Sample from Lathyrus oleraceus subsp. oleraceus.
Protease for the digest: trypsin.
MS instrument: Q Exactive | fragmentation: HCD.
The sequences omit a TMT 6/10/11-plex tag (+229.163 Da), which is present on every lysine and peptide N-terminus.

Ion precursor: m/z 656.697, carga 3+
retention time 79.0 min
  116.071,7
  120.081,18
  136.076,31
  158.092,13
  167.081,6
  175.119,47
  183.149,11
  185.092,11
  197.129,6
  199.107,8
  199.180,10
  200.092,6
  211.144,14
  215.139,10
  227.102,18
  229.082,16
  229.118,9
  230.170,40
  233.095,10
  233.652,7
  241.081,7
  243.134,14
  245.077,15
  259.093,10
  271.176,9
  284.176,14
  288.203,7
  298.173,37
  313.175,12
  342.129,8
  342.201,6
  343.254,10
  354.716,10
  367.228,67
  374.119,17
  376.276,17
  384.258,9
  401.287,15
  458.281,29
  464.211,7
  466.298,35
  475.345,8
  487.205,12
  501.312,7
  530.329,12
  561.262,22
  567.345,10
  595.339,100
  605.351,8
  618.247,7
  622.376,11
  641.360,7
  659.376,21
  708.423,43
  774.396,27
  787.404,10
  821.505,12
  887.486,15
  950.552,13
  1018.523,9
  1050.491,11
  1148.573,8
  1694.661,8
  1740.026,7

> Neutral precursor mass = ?
1967.069 Da, from (m/z − 1.00728) × 3.

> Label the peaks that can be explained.
y1-NH3 = 158.092; y1 = 175.119; internal EI-CO = 215.139; internal VE = 229.118; intact tag = 230.170; b2²⁺ = 233.652; internal EE-H2O = 241.081; internal EI = 243.134; internal DE = 245.077; internal EE = 259.093; y2-NH3 = 271.176; y2 = 288.203; b3²⁺ = 298.173; internal VEI = 342.201; b4²⁺ = 354.716; b1 = 367.228; internal DEE = 374.119; y3-NH3 = 384.258; y3 = 401.287; b2 = 466.298; internal IDEE = 487.205; y4 = 530.329; a3 = 567.345; b3 = 595.339; y5-H2O = 641.360; y5 = 659.376; b4 = 708.423; y6 = 774.396; b5 = 821.505; y7 = 887.486; b6 = 950.552; y8 = 1018.523

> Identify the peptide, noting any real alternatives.
HVEIIEMIDEELIR (confidence 99%)